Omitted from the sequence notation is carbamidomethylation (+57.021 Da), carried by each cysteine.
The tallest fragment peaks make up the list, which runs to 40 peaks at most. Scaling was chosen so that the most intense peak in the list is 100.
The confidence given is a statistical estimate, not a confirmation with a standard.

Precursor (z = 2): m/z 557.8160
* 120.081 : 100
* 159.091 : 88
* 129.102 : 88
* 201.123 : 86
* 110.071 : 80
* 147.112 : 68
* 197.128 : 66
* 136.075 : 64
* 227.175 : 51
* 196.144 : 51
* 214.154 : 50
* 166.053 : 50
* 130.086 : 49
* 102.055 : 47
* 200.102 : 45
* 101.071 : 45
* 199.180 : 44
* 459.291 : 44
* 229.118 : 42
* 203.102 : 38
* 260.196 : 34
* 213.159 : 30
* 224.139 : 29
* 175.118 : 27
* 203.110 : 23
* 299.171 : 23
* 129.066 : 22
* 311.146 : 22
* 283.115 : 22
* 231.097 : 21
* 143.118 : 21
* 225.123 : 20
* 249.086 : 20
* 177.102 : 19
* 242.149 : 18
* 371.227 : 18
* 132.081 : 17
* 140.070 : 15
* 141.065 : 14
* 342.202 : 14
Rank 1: QLEWVAQIK (confidence 98%)
Theoretical neutral mass: 1113.6182 Da
Error: -0.7 ppm
Matched intensity: 38%
Bond coverage: 4 of 8
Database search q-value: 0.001
Taxon: Rattus norvegicus
Neutral mass: 1113.617 Da
Residues the ladder does not order: Q1-L2, E3-V5, A6-Q7
Ion assignments:
159.091  imm. W
129.102  y(1)-H2O
147.112  y(1)
214.154  a(2)
130.086  y(1)-NH3
102.055  imm. E
101.071  a(1)
459.291  y(4)
260.196  y(2)
224.139  b(2)-H2O
299.171  VAQ internal
225.123  b(2)-NH3
242.149  b(2)
371.227  y(3)-NH3

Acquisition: Sample organism: Rattus norvegicus. Conditions of this sample: method: nanoLC-MS/MS, data-dependent acquisition, label-free. Enzyme: trypsin.